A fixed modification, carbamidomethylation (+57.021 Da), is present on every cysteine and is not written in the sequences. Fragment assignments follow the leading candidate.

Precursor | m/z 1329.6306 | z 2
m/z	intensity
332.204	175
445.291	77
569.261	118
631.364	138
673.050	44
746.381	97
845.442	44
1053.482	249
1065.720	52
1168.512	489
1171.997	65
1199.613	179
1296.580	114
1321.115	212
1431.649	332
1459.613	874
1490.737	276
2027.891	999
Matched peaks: 631.364 y5, 746.381 y6, 845.442 y7, 1199.613 y10, 1490.737 y13, 1053.482 b9, 1168.512 b10, 1296.580 b12, 1459.613 b13, 2027.891 b18, 1431.649 a13, 1321.115 p-NH3++, 569.261 PEQVD internal
Interpretation: GGRPEFFFDDGAYPEQVDWIGQK
How sure: fairly confident, 90%
Modifications: none; Formula: C123H168N30O37; Intensity explained: 91%; Bond coverage: 7 of 22; Measured neutral mass: 2657.247 Da; Stretches of unproven order: G1-D9, G11-A12, P14-Q16, W19-K23

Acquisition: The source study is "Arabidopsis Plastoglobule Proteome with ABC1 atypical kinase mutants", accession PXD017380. The sample comes from Arabidopsis thaliana. Conditions of this sample: strain: Col-0; time: 2.5 weeks growth; medium: soil, 16 hour photoperiod. The digestion used trypsin. Data were collected on Q Exactive.